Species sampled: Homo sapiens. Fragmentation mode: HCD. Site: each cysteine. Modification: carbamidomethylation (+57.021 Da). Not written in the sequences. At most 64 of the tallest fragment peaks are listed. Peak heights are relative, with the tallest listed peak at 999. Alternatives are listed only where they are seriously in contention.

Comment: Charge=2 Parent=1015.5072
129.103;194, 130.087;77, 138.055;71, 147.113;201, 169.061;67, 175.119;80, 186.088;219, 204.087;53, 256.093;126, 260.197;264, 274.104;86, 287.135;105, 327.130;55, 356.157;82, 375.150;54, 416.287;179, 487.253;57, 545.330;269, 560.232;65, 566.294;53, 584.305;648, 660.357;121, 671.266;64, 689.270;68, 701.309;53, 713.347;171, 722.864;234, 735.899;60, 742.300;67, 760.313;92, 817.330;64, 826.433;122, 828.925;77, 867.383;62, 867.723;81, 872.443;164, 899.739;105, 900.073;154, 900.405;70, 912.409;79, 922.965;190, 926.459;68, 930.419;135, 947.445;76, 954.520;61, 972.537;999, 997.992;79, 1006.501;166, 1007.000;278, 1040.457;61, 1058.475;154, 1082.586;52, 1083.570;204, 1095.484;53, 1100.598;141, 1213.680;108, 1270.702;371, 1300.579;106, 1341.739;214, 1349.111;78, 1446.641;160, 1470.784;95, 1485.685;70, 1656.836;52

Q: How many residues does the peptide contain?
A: Length: 20 residues.

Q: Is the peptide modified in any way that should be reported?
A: The answer is no.

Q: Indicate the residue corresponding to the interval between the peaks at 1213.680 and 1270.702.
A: The two peaks differ by 57.022; this matches glycine (G), residue mass 57.021.

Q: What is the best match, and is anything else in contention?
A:
#1 GQTSGEEAGLQPSKDEGVLK | 0.99

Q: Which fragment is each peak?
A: 147.11 is y1; 260.20 is y2; 416.29 is y4; 545.33 is y5; 660.36 is y6; 972.54 is y9; 1100.60 is y10; 1213.68 is y11; 1270.70 is y12; 1341.74 is y13; 1470.78 is y14; 735.90 is y14^2; 1656.84 is y16; 828.93 is y16^2; 872.44 is y17^2; 922.97 is y18^2; 186.09 is b2; 287.14 is b3; 560.23 is b6; 689.27 is b7; 760.31 is b8; 817.33 is b9; 930.42 is b10; 1058.48 is b11; 1485.69 is b15; 129.10 is y1-H2O; 130.09 is y1-NH3; 954.52 is y9-H2O; 1082.59 is y10-H2O; 1083.57 is y10-NH3; 169.06 is b2-NH3; 356.16 is b4-H2O; 671.27 is b7-H2O; 742.30 is b8-H2O; 912.41 is b10-H2O; 1040.46 is b11-H2O; 1006.50 is precursor-H2O^2; 1007.00 is precursor-NH3^2; 256.09 is internal SGE-H2O; 274.10 is internal SGE; 375.15 is internal TSGE